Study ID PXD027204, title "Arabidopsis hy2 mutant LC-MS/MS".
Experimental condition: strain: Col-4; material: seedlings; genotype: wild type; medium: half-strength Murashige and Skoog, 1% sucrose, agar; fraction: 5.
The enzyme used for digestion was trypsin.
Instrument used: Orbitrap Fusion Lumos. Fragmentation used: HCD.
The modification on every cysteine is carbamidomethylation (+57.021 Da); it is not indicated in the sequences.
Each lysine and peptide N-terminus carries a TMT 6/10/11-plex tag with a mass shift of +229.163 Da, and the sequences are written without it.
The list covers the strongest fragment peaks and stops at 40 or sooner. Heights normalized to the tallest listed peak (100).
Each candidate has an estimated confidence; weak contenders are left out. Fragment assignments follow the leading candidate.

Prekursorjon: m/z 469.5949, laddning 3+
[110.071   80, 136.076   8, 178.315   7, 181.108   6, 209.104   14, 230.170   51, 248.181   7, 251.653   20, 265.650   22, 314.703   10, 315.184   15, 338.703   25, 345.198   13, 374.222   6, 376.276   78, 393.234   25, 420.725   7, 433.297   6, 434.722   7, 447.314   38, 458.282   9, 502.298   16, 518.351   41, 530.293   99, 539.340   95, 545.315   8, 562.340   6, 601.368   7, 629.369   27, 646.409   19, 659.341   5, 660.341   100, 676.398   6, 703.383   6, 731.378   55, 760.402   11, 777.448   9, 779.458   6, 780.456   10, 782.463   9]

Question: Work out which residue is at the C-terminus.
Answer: Residue: lysine (K).

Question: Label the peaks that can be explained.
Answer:
376.276	y1 +K
539.340	y2 +Y
676.398	y3 +H
338.703	y3++
374.222	y4++ +A
345.198	b1 +D
458.282	b2 +I
545.315	b3 +S
660.341	b4 +D
731.378	b5 +A
434.722	b6++ +H
703.383	a5
181.108	int. AH-CO
209.104	int. AH
110.071	immonium H
136.076	immonium Y
230.170	whole tag

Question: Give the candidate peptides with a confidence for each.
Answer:
1. DISDAHYK - high
Probably mixed in: YHVMQAAK, 3+, precursor 469.27. Ions: y2 447.314, y3 518.351, b2 530.293, y4 646.409, b4 760.402, y5 777.448